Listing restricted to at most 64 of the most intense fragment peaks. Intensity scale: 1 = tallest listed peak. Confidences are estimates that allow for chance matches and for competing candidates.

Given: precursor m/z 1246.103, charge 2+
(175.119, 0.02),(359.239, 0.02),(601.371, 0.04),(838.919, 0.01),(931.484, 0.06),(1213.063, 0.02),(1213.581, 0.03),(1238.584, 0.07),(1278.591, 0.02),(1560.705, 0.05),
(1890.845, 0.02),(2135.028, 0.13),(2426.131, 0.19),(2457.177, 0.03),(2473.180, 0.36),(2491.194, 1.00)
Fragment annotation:
- y1, 175.119
- y3, 359.239
- y5, 601.371
- y8, 931.484
- y11, 1278.591
- y14++, 838.919
- y18, 2135.028
- b13, 1560.705
- b16, 1890.845
- prec, 2491.194
Sequence: QLDSELERLETMDTNDLEAIR
Confidence: probable, 90%
Modifications: none | Monoisotopic mass: 2490.1908 Da | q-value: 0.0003 | Source protein: Thioredoxin domain-containing protein 9 (LOC113491665, A0A7E5V8D0) | Species: Trichoplusia ni | Precursor neutral mass: 2490.191 Da | Order taken from the database: Q1-D3, S4-E7, R8-E10, T11-D13, T14-D16, L17-E18, A19-I20

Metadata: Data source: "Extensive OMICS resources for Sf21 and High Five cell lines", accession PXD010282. Organisms in this study: Spodoptera frugiperda and Trichoplusia ni. Sample conditions: strain: High Five; material: cells; extract: tryptic peptides, high pH reversed-phase prefractionated; method: MaxQuant Andromeda peak list, HCD FTMS. Proteolytic enzyme: trypsin. Charge deconvolution was applied to those fragments whose charge was readable.